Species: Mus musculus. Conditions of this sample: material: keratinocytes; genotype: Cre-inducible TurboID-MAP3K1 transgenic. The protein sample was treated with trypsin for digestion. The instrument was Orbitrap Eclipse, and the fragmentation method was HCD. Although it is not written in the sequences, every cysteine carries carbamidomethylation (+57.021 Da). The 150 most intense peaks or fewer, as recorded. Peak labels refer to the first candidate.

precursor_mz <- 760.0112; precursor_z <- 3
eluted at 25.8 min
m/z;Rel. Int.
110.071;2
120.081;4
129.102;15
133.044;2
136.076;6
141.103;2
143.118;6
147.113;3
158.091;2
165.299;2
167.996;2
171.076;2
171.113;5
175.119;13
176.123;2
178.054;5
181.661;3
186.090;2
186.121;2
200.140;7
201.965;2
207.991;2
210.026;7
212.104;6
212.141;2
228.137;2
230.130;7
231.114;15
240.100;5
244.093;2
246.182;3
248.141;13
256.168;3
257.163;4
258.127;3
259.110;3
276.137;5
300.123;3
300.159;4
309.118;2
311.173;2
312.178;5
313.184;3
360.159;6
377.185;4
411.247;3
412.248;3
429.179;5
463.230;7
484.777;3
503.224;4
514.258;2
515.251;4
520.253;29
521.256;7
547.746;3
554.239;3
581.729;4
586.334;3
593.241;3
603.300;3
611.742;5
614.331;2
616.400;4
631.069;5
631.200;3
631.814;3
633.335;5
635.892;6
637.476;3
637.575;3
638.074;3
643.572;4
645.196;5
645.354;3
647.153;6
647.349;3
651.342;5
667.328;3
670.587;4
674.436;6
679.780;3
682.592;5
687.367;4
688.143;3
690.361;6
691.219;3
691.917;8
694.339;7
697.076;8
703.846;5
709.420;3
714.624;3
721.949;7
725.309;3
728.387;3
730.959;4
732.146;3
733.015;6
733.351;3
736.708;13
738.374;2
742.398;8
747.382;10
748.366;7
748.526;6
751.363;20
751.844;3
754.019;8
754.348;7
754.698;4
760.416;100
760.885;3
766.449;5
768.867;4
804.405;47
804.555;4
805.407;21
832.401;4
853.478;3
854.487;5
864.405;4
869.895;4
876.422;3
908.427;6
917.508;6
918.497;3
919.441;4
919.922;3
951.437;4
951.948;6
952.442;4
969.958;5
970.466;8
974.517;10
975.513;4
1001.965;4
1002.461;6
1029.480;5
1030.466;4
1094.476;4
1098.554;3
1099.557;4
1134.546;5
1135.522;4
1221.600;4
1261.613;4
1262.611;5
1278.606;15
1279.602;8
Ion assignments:
- 175.119: y1 +R
- 463.230: y5
- 520.253: y6 +G
- 633.335: y7 +I
- 690.361: y8 +G
- 747.382: y9 +G
- 804.405: y10 +G
- 974.517: y12 +GI
- 1134.546: y13 +C
- 1278.606: y15 +GS
- 703.846: y16^2 +K
- 864.405: y19^2 +SSM[Oxidation]
- 951.437: y21^2 +SS
- 1001.965: y22^2 +T
- 276.137: b2 +QF
- 377.185: b3 +T
- 725.309: b7
- 158.091: y1-NH3
- 503.224: y6-NH3
- 768.867: y17-NH3^2
- 832.401: y19-CH4SO^2
- 919.441: y21-CH4SO^2
- 969.958: y22-CH4SO^2
- 258.127: b2-H2O
- 259.110: b2-NH3
- 360.159: b3-NH3
- 248.141: a2
- 754.019: precursor-H2O^3
- 228.137: internal GIG
- 120.081: F immonium
- 133.044: C(cam) immonium
- 176.123: y1 iso1
- 521.256: y6 iso1
- 754.348: precursor-H2O^3 iso1
- 805.407: y10 iso1
- 970.466: y22-CH4SO^2 iso1
- 975.513: y12 iso1
- 1002.461: y22^2 iso1
- 1279.602: y15 iso1
Best candidate: QFTSSSSM[Oxidation]KGSCGIGGGIGGGSSR
Certainty: high
Next best: none
Mods: oxidation on M8 | Precursor error: +0.2 ppm | Intensity explained: 34% | Backbone bonds with an ion: 15 of 23 | Observed mass: 2277.012 Da